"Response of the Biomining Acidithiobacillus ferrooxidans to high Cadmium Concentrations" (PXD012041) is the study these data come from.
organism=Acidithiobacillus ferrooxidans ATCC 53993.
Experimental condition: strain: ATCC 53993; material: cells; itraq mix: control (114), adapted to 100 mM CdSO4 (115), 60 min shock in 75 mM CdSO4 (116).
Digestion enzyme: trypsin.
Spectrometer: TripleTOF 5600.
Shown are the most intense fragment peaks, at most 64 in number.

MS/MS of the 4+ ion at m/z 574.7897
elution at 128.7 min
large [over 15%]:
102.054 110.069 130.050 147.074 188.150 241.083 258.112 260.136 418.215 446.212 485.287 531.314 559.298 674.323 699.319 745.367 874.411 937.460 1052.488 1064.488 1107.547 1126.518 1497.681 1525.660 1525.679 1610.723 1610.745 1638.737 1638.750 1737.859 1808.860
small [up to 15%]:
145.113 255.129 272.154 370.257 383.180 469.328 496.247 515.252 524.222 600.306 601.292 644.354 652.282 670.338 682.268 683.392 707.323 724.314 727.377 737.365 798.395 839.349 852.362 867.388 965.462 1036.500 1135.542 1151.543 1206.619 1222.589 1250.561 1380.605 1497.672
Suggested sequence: (+144.10)-DWLDAEHDDRQIVAVLEQ [very high]
PTMs: an iTRAQ 4-plex tag on the N-terminus | Precursor mass error: +1.9 ppm | Bonds covered: 12 of 17 | Protein: Putative glucose/ribitol short chain dehydrogenase (sdrA, Q9KIW5) | Taxon: Acidithiobacillus ferrooxidans | Residues whose order the peaks leave open: H7-R10, V15-E17
Peak labels: 102.054 is E immonium; 110.069 is H immonium; 130.050 is y1-NH3; 147.074 is y1; 258.112 is y2-H2O; 260.136 is b1; 418.215 is a2; 446.212 is b2; 524.222 is int. HDDR; 531.314 is a3; 559.298 is b3; 674.323 is b4; 699.319 is b10^2; 745.367 is b5; 874.411 is b6; 1380.605 is b10-NH3; 1497.681 is a11; 1525.679 is b11; 1638.750 is b12; 1737.859 is b13; 1808.860 is b14